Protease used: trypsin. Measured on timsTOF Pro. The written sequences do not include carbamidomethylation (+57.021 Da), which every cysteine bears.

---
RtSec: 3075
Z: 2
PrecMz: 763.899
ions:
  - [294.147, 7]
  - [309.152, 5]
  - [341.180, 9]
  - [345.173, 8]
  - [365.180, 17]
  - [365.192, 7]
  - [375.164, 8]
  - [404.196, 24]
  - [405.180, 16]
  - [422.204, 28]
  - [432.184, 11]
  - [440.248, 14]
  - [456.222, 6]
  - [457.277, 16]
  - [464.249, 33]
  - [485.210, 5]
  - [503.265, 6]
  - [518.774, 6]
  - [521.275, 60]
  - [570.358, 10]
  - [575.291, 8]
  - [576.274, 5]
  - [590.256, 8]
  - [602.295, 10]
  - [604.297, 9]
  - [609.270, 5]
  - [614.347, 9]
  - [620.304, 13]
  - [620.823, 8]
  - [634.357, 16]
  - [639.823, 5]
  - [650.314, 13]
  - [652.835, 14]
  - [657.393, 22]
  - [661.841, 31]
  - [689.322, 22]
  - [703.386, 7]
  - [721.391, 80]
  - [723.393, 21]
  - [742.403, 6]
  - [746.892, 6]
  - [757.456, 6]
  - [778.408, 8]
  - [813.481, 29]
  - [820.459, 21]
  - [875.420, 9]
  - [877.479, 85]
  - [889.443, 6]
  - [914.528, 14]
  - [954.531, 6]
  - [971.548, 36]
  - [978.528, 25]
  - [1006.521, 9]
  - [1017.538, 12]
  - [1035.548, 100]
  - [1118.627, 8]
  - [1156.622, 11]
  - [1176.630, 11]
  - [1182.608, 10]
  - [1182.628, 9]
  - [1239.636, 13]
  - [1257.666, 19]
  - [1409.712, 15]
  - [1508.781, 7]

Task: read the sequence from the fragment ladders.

The 2+ precursor at m/z 763.899 corresponds to a neutral mass of 1525.783 Da.

The y ions, taken from the C-terminus, build up from water plus a proton (19.018):
y2 294.147: +275.129 = possibly F + Q, or K + M(+15.99) (order not shown)
y3 422.204: +128.057 = Q
y4 521.275: +99.071 = V
y5 634.357: +113.082 = L/I
y6 721.391: +87.034 = S
y7 820.459: +99.068 = V
y8 877.479: +57.020 = G
y9 978.528: +101.049 = T
y10 1035.548: +57.020 = G
y11 1182.628: +147.080 = F
y12 1239.636: +57.008 = G
Mass difference, last y ion to MH+: 287.15 = possibly M + R (order not shown)

In the b series, reading runs from the N-terminus and begins at a proton (1.007):
b 345.173: +344.166 = a gap, not read here
b 650.314: +305.141 = a gap, not read here
b 1006.521: +356.207 = a gap, not read here

Combined: <gap 287.15>GFGTGVSLVQ<gap 275.129>. These steps give only the mass of each gap. L is written for L/I.

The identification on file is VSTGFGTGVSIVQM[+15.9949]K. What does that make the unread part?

VST weighs 287.148, for the gap of 287.15.
M[+15.9949]K weighs 275.130, for the gap of 275.129.
The whole peptide comes to 1525.781 Da, against 1525.783 measured.

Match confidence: 0.99
Annotated peaks: 294.147 y2+, 345.173 b4+, 404.196 y3-H2O+, 405.180 y3-NH3+, 422.204 y3+, 457.277 y4-CH4SO+, 503.265 y4-H2O+, 521.275 y4+, 570.358 y5-CH4SO+, 634.357 y5+, 650.314 b7+, 657.393 y6-CH4SO+, 661.841 y13-H2O++, 689.322 b8-H2O+, 703.386 y6-H2O+, 721.391 y6+, 813.481 y8-CH4SO+, 820.459 y7+, 875.420 b10-H2O+, 877.479 y8+, 914.528 y9-CH4SO+, 971.548 y10-CH4SO+, 978.528 y9+, 1006.521 b11+, 1017.538 y10-H2O+, 1035.548 y10+, 1182.628 y11+, 1239.636 y12+, 1409.712 y14-H2O+